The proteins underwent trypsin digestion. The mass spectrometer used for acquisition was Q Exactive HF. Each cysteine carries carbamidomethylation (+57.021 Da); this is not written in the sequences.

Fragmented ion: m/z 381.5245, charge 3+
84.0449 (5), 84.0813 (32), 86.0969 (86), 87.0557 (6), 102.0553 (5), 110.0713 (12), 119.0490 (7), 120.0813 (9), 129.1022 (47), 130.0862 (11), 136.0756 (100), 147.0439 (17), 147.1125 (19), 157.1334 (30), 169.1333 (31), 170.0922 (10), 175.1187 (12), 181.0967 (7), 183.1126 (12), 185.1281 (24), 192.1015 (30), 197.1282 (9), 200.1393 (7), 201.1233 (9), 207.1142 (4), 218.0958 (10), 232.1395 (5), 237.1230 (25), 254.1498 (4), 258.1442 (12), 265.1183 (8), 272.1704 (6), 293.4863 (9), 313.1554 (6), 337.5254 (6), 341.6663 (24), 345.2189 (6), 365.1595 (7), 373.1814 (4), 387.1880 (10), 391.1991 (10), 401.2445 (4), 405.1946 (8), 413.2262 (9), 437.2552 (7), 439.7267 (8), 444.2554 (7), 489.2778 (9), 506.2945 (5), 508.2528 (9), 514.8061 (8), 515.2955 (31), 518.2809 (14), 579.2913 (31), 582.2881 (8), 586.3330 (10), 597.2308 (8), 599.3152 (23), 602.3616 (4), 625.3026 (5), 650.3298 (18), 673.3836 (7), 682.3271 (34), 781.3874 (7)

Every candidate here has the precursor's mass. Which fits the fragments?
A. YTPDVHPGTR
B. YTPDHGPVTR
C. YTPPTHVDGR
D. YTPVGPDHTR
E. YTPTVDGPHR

Option: D; peptide: YTPVGPDHTR. Totals of matched b and y ions: 5 for A, 5 for B, 6 for C, 11 for D and 5 for E.

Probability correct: 99%
Fragment annotation: 110.07 imm. H | 136.08 imm. Y | 175.12 y1 | 207.11 y3^2 | 237.12 a2 | 254.15 internal PVG | 265.12 b2 | 293.49 y8^3 | 313.16 y5^2 | 341.67 y6^2 | 391.20 y7^2 | 413.23 y3 | 439.73 y8^2 | 625.30 y5 | 682.33 y6 | 781.39 y7